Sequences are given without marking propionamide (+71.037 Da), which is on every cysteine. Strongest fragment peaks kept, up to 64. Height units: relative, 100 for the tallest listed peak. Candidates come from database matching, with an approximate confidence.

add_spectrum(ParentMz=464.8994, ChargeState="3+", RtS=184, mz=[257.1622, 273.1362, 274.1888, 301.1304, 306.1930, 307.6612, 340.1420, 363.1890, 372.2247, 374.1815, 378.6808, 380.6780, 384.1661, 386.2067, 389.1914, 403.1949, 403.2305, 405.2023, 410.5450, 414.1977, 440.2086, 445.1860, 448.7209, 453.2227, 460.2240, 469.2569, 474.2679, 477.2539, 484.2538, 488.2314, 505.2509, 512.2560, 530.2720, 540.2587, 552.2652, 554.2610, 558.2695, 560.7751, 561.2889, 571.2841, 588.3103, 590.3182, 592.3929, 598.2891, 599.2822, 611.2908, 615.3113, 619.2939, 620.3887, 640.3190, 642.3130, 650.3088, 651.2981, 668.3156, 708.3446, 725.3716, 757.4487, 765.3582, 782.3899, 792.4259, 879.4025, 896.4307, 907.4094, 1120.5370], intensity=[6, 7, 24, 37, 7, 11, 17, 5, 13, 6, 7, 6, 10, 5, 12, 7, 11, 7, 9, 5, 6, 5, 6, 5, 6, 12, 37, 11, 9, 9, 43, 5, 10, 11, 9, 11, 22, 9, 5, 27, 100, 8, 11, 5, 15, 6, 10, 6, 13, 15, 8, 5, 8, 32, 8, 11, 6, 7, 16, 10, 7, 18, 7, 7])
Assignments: 257.1622: y2-17, 273.1362: a2, 274.1888: y2, 301.1304: b2, 363.1890: y6(2+), 384.1661: b3, 386.2067: y3-17, 403.1949: b7(2+), 403.2305: y3, 410.5450: y11(3+), 414.1977: internal NAEV, 440.2086: y8-17(2+), 448.7209: y8(2+), 474.2679: y4, 571.2841: y5-17, 588.3103: y5, 611.2908: b5, 615.3113: y11(2+), 640.3190: a6, 650.3088: b6-18, 668.3156: b6, 708.3446: y6-17, 725.3716: y6, 765.3582: y7-17, 782.3899: y7, 879.4025: y8-17, 896.4307: y8
Best candidate: YHT(-18.01)INGHNAEVR
Assignment confidence: 0.90
Modifications: dehydration on T3
Molecular formula: C60H89N21O18
Theoretical neutral mass: 1391.6694 Da
Matched intensity: 54%
Cleavages seen: 10 of 11
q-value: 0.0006
Source protein: Heterogeneous nuclear ribonucleoproteins A2/B1 (HNRNPA2B1, P22626)
Taxon: Homo sapiens
Order not fixed by the main ion series: V11-R12

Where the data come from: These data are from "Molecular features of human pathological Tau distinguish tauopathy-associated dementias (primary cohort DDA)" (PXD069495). organism=Homo sapiens. Experimental condition: material: cerebral cortex; clinical group: chronic traumatic encephalopathy; extract: sarkosyl-insoluble fraction. The protein sample was treated with trypsin for digestion. The measurements were made on timsTOF Pro.